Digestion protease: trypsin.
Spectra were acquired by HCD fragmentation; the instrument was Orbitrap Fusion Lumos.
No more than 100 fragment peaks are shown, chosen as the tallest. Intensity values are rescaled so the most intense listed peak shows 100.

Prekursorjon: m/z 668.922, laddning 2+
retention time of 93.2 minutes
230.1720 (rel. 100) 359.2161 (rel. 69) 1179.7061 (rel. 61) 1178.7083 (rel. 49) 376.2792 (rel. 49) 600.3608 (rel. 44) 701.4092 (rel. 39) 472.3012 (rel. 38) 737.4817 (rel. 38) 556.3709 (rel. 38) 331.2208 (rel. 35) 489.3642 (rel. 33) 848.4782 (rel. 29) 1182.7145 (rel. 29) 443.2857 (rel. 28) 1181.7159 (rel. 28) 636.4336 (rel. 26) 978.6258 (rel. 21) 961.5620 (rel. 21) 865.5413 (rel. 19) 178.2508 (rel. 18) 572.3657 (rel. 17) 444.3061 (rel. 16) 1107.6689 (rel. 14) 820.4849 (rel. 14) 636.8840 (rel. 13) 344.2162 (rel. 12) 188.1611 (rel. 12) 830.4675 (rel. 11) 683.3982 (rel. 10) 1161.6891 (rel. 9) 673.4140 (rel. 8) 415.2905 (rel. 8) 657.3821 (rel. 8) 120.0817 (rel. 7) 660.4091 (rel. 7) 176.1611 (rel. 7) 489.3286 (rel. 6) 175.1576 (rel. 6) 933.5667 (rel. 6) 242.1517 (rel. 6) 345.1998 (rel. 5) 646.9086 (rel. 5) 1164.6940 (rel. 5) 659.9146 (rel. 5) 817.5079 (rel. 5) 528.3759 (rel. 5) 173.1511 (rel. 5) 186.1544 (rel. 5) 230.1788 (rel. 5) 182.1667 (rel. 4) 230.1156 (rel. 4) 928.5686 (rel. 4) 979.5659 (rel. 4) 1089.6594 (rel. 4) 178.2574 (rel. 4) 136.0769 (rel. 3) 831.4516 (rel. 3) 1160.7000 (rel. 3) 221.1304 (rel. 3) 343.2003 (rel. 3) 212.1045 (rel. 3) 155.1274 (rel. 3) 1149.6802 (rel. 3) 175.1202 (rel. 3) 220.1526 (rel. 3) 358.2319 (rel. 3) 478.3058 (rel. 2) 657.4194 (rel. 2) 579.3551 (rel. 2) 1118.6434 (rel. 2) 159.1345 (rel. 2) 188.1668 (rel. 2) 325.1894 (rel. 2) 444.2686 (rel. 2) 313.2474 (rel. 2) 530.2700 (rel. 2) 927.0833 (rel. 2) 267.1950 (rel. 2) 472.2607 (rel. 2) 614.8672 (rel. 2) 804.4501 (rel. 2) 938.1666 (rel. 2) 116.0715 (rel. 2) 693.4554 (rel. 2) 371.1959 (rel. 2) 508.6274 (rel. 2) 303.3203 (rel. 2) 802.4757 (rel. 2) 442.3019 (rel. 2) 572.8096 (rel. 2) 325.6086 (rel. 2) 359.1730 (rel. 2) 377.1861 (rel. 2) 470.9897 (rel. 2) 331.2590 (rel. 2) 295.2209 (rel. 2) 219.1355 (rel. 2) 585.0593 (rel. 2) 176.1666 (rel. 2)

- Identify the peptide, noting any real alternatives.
    (+229.16)-ELQTFLK(+229.16) (0.99)

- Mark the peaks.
  230.1720 -> whole tag, 359.2161 -> b1, 376.2792 -> y1, 600.3608 -> b3, 701.4092 -> b4, 472.3012 -> b2, 737.4817 -> y4, 331.2208 -> a1, 489.3642 -> y2, 848.4782 -> b5, 636.4336 -> y3, 978.6258 -> y6, 961.5620 -> b6, 865.5413 -> y5, 572.3657 -> a3, 444.3061 -> a2, 820.4849 -> a5, 830.4675 -> b5-H2O, 683.3982 -> b4-H2O, 673.4140 -> a4, 120.0817 -> imm F, 660.4091 -> p-NH3++, 933.5667 -> a6, 242.1517 -> int LQ, 659.9146 -> p-H2O++, 230.1156 -> int QT, 831.4516 -> b5-NH3, 343.2003 -> int LQT, 212.1045 -> int QT-H2O, 325.1894 -> int LQT-H2O, 359.1730 -> int QTF-H2O, 377.1861 -> int QTF

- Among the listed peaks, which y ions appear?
  y1, y2, y3, y4, y5 and y6.

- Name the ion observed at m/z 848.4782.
  Ion b5 is the peak at m/z 848.4782: the first 5 residues (ELQTF), charge 1+.

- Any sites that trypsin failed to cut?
  None were missed.